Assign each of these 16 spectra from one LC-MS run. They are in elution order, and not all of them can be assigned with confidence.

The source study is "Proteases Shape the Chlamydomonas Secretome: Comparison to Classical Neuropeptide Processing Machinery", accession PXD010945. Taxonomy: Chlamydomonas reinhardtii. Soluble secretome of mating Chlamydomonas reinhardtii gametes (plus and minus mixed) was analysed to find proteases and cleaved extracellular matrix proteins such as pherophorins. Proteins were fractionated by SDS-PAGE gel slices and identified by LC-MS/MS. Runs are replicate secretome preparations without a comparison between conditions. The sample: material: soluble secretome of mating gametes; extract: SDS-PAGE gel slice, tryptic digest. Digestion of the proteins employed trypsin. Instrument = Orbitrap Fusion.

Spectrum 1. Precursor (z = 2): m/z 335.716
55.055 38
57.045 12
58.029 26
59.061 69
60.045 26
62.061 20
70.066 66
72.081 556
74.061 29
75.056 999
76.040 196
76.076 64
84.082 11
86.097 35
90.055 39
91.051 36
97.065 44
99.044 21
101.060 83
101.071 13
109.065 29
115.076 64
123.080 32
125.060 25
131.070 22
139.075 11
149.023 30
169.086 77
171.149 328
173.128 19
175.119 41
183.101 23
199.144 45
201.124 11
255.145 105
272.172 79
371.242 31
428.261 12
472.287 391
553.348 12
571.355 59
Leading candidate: unknown

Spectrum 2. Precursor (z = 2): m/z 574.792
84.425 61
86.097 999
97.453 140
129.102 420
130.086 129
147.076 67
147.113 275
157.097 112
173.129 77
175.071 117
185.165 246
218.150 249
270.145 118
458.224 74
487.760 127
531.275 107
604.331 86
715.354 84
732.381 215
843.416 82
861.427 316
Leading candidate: not identified

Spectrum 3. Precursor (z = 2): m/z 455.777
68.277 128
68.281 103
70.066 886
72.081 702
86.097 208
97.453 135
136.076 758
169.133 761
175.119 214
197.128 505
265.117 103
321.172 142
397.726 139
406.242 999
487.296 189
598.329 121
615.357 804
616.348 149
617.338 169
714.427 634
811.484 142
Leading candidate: none found

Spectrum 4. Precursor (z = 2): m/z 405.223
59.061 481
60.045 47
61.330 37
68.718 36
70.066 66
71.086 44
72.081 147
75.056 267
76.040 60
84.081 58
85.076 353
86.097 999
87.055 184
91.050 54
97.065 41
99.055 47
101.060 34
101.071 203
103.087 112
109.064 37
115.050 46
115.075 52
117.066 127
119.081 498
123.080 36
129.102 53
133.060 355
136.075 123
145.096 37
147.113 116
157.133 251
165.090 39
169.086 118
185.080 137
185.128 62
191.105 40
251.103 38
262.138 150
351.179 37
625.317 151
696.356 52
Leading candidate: unassigned

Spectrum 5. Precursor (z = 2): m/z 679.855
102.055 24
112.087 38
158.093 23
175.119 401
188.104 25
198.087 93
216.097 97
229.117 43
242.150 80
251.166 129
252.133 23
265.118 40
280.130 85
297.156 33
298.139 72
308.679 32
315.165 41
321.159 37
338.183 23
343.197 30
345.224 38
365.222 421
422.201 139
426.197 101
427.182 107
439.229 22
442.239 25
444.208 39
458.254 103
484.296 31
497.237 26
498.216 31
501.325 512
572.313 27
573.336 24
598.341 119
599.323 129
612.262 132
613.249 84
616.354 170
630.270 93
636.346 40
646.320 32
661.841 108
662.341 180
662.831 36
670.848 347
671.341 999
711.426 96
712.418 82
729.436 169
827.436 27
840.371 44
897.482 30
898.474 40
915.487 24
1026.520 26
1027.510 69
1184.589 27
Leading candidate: unidentified

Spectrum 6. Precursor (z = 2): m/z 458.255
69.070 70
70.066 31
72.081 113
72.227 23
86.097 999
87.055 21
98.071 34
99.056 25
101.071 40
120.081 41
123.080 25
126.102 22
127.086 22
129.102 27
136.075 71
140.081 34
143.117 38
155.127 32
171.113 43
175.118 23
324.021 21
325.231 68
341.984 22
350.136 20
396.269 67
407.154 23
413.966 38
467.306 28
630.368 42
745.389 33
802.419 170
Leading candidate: unknown

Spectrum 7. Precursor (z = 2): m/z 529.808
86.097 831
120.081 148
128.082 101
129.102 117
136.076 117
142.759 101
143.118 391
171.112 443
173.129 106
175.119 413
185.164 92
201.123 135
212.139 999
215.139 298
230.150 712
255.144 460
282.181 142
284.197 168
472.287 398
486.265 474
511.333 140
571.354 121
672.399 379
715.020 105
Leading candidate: unidentified

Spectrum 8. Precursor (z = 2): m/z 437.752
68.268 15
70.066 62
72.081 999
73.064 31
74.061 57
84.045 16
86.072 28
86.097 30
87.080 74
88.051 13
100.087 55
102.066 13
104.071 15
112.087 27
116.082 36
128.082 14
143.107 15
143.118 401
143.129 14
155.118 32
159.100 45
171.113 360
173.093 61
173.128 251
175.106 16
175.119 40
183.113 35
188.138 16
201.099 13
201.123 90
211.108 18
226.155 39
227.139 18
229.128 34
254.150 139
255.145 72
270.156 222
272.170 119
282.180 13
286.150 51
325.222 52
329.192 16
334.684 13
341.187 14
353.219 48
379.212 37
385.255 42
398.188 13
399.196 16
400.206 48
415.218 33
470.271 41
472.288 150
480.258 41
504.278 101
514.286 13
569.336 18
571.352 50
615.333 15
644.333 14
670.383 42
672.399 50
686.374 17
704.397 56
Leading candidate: none found

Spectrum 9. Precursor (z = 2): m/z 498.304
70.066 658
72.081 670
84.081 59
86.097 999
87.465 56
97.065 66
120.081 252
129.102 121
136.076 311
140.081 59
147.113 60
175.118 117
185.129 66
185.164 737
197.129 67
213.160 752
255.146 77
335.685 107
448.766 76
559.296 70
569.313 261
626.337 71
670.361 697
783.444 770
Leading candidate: none found

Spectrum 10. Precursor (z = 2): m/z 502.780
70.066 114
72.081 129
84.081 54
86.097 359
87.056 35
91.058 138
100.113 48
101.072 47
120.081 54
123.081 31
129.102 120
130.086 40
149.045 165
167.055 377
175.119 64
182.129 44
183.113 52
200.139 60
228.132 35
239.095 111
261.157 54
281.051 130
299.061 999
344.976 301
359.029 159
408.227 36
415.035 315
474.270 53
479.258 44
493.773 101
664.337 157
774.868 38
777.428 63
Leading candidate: unidentified

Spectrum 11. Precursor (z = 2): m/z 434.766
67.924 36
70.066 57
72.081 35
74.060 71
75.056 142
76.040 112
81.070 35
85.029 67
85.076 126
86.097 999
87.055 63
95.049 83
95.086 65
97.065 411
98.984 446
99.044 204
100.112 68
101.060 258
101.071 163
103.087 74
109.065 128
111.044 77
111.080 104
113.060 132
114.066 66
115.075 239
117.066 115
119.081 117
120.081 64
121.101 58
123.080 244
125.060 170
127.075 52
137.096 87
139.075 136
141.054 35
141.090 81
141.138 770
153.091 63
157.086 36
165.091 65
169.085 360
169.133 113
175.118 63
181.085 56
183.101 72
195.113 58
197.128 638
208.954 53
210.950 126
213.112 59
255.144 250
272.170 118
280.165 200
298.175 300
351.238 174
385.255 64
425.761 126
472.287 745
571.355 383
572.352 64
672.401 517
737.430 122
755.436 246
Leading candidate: unknown

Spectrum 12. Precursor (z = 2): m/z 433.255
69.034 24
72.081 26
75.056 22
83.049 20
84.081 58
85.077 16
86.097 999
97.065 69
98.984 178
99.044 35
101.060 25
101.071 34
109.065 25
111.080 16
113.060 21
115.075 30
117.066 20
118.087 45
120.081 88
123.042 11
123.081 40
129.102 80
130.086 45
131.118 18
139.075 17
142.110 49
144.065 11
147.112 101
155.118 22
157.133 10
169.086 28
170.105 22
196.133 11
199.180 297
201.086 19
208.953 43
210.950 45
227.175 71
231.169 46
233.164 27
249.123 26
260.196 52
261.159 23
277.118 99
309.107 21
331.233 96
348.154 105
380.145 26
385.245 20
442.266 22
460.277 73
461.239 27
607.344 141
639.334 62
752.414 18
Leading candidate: no confident match

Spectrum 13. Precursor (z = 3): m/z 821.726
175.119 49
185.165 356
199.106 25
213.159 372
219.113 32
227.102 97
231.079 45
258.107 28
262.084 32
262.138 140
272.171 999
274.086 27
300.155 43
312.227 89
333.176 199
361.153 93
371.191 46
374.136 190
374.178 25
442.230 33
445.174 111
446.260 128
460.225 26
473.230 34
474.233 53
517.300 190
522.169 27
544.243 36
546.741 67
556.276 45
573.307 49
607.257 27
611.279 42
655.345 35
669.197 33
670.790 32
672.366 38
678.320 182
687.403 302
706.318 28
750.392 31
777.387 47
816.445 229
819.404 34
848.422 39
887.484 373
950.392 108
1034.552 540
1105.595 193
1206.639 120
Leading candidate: unidentified

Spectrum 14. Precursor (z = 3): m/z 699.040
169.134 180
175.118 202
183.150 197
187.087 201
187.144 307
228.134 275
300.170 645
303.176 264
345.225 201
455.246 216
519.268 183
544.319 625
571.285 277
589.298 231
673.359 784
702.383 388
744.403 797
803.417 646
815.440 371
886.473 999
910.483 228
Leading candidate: not identified

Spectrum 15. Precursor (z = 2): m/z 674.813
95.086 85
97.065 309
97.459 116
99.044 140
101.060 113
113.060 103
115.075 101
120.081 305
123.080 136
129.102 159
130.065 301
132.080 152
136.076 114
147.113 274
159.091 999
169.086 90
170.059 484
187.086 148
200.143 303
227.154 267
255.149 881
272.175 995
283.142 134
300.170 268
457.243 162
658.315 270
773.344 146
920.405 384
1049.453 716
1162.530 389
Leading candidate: unknown

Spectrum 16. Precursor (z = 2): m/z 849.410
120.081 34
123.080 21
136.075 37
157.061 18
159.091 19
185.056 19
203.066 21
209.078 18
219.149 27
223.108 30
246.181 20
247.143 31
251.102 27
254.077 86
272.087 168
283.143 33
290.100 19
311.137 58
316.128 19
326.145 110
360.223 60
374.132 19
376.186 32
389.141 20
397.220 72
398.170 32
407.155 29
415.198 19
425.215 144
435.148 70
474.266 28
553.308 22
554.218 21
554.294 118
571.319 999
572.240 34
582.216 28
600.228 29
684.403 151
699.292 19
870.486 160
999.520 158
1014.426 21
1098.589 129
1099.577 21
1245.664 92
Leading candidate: no confident match